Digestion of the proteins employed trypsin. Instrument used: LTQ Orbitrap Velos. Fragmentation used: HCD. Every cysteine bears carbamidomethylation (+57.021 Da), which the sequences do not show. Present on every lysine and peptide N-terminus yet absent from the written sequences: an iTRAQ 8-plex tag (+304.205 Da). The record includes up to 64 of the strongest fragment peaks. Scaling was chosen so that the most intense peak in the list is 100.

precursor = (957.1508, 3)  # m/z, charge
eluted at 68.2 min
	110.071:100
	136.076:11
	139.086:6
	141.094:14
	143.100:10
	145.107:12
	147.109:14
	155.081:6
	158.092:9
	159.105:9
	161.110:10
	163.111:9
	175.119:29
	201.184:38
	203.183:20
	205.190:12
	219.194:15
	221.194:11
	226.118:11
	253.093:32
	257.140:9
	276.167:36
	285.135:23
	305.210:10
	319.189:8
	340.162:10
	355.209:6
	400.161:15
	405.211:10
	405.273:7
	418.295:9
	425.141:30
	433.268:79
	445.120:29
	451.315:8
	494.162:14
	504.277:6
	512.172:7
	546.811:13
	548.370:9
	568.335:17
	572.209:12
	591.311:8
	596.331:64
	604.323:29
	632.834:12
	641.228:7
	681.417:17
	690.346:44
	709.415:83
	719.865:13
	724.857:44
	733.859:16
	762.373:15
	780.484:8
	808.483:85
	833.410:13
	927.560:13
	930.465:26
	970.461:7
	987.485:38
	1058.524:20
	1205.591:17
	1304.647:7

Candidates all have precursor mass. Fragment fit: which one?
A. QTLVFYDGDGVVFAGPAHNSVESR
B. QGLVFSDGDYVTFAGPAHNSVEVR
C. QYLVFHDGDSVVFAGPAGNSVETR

C
b and y ions matched: 3 for A, 2 for B and 21 for C.

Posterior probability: 99%
Explained peaks: 110.071 (H immonium), 808.483 (b4), 709.415 (b3), 433.268 (b1), 596.331 (b2), 690.346 (b9^2), 724.857 (b10-H2O^2), 987.485 (y10), 276.167 (y2), 253.093 (internal HD), 425.141 (internal HDGD), 175.119 (y1), 604.323 (b7^2), 930.465 (y9), 285.135 (internal FH), 1058.524 (y11), 1205.591 (y12), 681.417 (a3), 568.335 (a2), 733.859 (b10^2), 400.161 (internal FHD), 762.373 (y7), 546.811 (b6^2), 833.410 (y8), 632.834 (b8^2), 226.118 (internal AGP), 136.076 (Y immonium), 305.210 (intact tag), 405.211 (y3), 340.162 (internal PAGN), 257.140 (internal FH-CO), 158.092 (y1-NH3), 591.311 (y5), 780.484 (a4), 405.273 (a1), 1304.647 (y13), 504.277 (y4), 155.081 (internal GP)